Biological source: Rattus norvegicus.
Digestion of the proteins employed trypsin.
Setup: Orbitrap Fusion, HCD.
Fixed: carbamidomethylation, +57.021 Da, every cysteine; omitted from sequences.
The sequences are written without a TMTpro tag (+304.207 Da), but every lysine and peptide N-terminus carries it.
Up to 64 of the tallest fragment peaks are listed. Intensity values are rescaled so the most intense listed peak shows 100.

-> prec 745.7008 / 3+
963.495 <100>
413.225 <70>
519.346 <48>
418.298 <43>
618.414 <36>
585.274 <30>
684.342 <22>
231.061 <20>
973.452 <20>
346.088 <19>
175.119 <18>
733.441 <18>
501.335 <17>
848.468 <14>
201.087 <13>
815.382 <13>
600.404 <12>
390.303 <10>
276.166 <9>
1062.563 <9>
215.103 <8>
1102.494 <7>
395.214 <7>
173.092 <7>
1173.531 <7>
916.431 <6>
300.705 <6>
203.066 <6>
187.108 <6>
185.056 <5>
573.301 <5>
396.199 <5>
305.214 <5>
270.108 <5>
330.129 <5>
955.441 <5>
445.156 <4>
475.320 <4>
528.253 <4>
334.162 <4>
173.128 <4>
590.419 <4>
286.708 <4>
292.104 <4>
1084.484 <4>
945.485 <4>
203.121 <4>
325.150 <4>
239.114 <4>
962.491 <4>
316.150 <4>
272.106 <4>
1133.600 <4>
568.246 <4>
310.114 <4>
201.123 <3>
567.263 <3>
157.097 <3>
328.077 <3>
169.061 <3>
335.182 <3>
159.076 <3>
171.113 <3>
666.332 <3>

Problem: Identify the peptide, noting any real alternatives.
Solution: LTVDDDVAEGTMVGDHTR
P(correct): 99%

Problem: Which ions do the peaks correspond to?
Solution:
int(VG) 157.097
int(GT) 159.076
int(VA) 171.113
int(AE-CO) 173.092
int(TV-CO) 173.128
y1 175.119
int(VD-CO) 187.108
int(AE) 201.087
int(TV) 201.123
int(DD-CO) 203.066
int(VD) 215.103
int(DD) 231.061
int(HT) 239.114
y2 276.166
intact tag 305.214
int(GDH) 310.114
int(TVD) 316.150
int(VDD) 330.129
y6-NH3 2+ 334.162
int(DDD) 346.088
a1 390.303
y3-H2O 395.214
y3-NH3 396.199
y3 413.225
b1 418.298
int(VDDD) 445.156
b2-H2O 501.335
b2 519.346
y4 528.253
y5-H2O 567.263
y5-NH3 568.246
y5 585.274
a3 590.419
b3-H2O 600.404
b3 618.414
y6-H2O 666.332
y6 684.342
b4 733.441
y7 815.382
b5 848.468
y8 916.431
b6-H2O 945.485
y9-H2O 955.441
b6 963.495
y9 973.452
b7 1062.563
y10-H2O 1084.484
y10 1102.494
b8 1133.600
y11 1173.531

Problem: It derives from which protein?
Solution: Neurexin-3 (Nrxn3, Q07310), residues 794 to 811; it is shared, with other genes numbering 1.